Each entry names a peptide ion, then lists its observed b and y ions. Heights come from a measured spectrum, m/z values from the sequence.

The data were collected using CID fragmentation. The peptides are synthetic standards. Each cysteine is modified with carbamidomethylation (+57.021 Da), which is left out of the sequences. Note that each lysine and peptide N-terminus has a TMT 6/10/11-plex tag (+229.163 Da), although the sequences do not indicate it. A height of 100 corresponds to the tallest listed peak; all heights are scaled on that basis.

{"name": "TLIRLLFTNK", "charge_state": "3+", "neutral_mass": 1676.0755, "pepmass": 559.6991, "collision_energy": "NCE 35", "peaks": [[591.366,100.0,"y3"],[738.435,97.3,"y4"],[490.319,62.2,"y2"],[651.411,51.4,"b9(2+)"],[673.940,51.4,"y9(2+)"],[357.247,45.9,"b4(2+)"],[444.302,45.9,"b2"],[376.276,37.8,"y1"],[964.603,24.3,"y6"],[851.519,21.6,"y5"],[470.331,18.9,"b6(2+)"],[543.865,18.9,"b7(2+)"],[617.398,16.2,"y8(2+)"],[331.218,13.5,"b1"],[413.789,13.5,"b5(2+)"],[594.389,13.5,"b8(2+)"],[188.642,5.4,"y1(2+)"],[426.263,5.4,"y5(2+)"],[939.655,5.4,"b6"],[1086.724,5.4,"b7"],[296.187,2.7,"y3(2+)"],[369.721,2.7,"y4(2+)"],[713.487,2.7,"b4"]]}

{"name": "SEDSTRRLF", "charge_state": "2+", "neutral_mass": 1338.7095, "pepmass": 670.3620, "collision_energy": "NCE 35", "peaks": [[561.272,100.0,"b3"],[779.452,59.0,"y6"],[648.304,46.0,"b4"],[531.281,31.0,"b7(2+)"],[587.823,26.0,"b8(2+)"],[446.245,20.0,"b2"],[435.271,12.0,"y3"],[894.479,10.0,"y7"],[591.373,8.0,"y4"],[905.453,6.0,"b6"],[390.230,5.0,"y6(2+)"],[317.202,4.0,"b1"],[447.743,3.0,"y7(2+)"],[749.352,3.0,"b5"],[453.230,2.0,"b6(2+)"],[692.420,2.0,"y5"],[279.170,1.0,"y2"],[512.265,1.0,"y8(2+)"]]}

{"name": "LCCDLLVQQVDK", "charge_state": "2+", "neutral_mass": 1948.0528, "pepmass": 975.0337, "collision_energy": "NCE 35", "peaks": [[1573.792,100.0,"b11"],[778.343,84.6,"b4"],[376.276,76.9,"y1"],[945.557,61.5,"y6"],[1103.579,61.5,"b7"],[1171.725,61.5,"y8"],[891.427,46.1,"b5"],[1004.511,46.1,"b6"],[846.488,38.5,"y5"],[343.254,23.1,"b1"],[718.430,23.1,"y4"],[1058.641,23.1,"y7"],[1231.638,23.1,"b8"],[1606.813,23.1,"y11"],[491.303,15.4,"y2"],[590.371,15.4,"y3"],[1359.696,15.4,"b9"],[1446.782,15.4,"y10"],[1458.765,15.4,"b10"]]}

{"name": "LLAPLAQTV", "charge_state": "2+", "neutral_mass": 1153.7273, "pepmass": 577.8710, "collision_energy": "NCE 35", "peaks": [[936.608,100.0,"b7"],[808.549,85.0,"b6"],[527.375,75.0,"b3"],[628.366,60.0,"y6"],[737.512,60.0,"b5"],[219.134,35.0,"y2"],[347.193,15.0,"y3"],[456.338,15.0,"b2"],[418.230,10.0,"y4"],[699.404,10.0,"y7"]]}

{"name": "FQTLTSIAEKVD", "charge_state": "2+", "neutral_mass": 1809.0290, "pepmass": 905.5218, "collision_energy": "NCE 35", "peaks": [[789.469,100.0,"b10(2+)"],[839.003,90.0,"b11(2+)"],[1091.615,39.0,"y8"],[790.451,27.0,"y5"],[719.414,26.0,"y4"],[990.567,20.0,"y7"],[590.371,17.0,"y3"],[1220.672,15.0,"b9"],[606.345,14.0,"b3"],[820.477,14.0,"b5"],[1305.746,14.0,"y10"],[505.297,12.0,"b2"],[1204.699,12.0,"y9"],[377.239,10.0,"b1"],[1020.593,8.0,"b7"],[1433.805,7.0,"y11"],[907.509,4.0,"b6"]]}

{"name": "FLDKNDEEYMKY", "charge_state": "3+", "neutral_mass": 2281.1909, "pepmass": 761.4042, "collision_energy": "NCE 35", "peaks": [[839.432,100.0,"y9(2+)"],[596.342,98.0,"b6(2+)"],[605.350,65.0,"b3"],[1091.528,53.0,"y6"],[660.803,25.0,"y8(2+)"],[953.487,25.0,"y11(2+)"],[670.380,23.0,"y3"],[725.385,23.0,"b8(2+)"],[833.443,20.0,"y4"],[539.339,18.0,"y2"],[806.917,18.0,"b9(2+)"],[962.608,17.0,"b4"],[872.437,14.0,"b10(2+)"],[377.239,9.0,"b1"],[490.323,9.0,"b2"],[896.945,8.0,"y10(2+)"],[538.829,7.0,"b5(2+)"],[1320.720,5.0,"b7"],[481.807,4.0,"b4(2+)"],[1206.555,4.0,"y7"],[1191.677,3.0,"b6"],[1449.763,2.0,"b8"],[546.268,1.0,"y6(2+)"]]}